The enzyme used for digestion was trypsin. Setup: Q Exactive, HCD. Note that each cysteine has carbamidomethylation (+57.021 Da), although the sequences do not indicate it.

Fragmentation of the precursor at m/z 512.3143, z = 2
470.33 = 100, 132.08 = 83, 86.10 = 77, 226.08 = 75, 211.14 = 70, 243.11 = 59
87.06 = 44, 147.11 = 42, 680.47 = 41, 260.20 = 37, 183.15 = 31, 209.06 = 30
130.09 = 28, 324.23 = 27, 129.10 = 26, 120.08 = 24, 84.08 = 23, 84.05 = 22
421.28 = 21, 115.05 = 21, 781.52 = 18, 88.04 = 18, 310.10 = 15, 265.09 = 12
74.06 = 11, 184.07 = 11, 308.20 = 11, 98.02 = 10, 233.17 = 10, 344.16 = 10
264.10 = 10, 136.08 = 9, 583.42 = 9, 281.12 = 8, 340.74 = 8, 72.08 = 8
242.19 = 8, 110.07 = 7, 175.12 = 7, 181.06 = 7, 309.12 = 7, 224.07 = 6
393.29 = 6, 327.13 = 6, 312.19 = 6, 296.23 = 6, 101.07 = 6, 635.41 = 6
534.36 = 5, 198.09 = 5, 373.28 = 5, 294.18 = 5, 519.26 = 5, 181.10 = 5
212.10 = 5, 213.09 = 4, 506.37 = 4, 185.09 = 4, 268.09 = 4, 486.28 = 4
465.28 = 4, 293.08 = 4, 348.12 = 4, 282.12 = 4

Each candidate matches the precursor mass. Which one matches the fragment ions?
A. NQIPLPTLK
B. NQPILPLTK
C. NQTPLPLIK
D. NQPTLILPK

Selected: C, NQTPLPLIK.

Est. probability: 0.99
Explained peaks: y4+ at 470.33, Imm-L/I at 86.10, b2-NH3+ at 226.08, internal-PL at 211.14, b2+ at 243.11, a1+ at 87.06, y1+ at 147.11, y6+ at 680.47, y2+ at 260.20, internal-PL-CO at 183.15, y1-NH3+ at 130.09, internal-LPL at 324.23, y1-H2O+ at 129.10, Imm-K-NH3 at 84.08, Imm-Q-NH3 at 84.05, internal-PLPL at 421.28, y7+ at 781.52, Imm-T at 74.06, internal-PLP at 308.20, b3+ at 344.16, y5+ at 583.42, y6++ at 340.74, y2-H2O+ at 242.19, b3-NH3+ at 327.13, internal-TPL at 312.19, Imm-Q at 101.07, internal-PLPLI at 534.36, y3+ at 373.28, internal-TPL-H2O at 294.18